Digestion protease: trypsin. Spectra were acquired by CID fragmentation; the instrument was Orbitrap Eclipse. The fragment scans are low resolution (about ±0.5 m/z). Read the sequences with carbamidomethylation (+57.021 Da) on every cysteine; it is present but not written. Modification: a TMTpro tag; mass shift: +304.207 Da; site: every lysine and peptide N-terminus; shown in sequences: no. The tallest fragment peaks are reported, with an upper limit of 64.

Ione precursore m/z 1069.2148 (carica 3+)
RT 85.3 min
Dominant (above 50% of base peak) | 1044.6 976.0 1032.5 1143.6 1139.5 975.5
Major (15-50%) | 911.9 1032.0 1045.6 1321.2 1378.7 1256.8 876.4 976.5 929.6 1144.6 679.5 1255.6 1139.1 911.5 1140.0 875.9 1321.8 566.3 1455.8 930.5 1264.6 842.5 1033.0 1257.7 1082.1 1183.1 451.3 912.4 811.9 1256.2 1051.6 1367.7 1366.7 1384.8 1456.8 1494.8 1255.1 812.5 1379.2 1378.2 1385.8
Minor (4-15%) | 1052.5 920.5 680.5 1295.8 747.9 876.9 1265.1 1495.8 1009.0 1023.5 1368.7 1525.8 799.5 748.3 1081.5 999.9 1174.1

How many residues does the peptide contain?
The peptide is 22 residues long.

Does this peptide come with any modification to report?
No, nothing to report.

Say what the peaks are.
451.3 → y1
566.3 → y2
679.5 → y3
680.5 → y3 M+1
747.9 → b10(2+)
799.5 → b4
811.9 → b11(2+)
842.5 → y4
876.4 → b12(2+)
911.9 → b13(2+)
920.5 → y13(2+)
929.6 → y5
930.5 → y5 M+1
976.0 → b14(2+)
1032.5 → b15(2+)
1044.6 → y6
1045.6 → y6 M+1
1051.6 → b6
1052.5 → b6 M+1
1081.5 → b16(2+)
1139.5 → b17(2+)
1143.6 → y7
1144.6 → y7 M+1
1255.1 → b19-18(2+)
1256.8 → y8
1257.7 → y8 M+1
1264.6 → b19(2+)
1295.8 → b8
1366.7 → b9
1378.2 → b21(2+) or y21(2+)
1384.8 → y9
1385.8 → y9 M+1
1455.8 → y10
1456.8 → y10 M+1
1494.8 → b10
1495.8 → b10 M+1

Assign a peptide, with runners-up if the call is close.
FLYAHDDEAQQQAQLVDSYIDK (0.99)

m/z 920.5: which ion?
Peak at m/z 920.5, assigned y13(2+): the last 13 residues (QQQAQLVDSYIDK), charge 2+.

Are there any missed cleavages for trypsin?
No site was missed.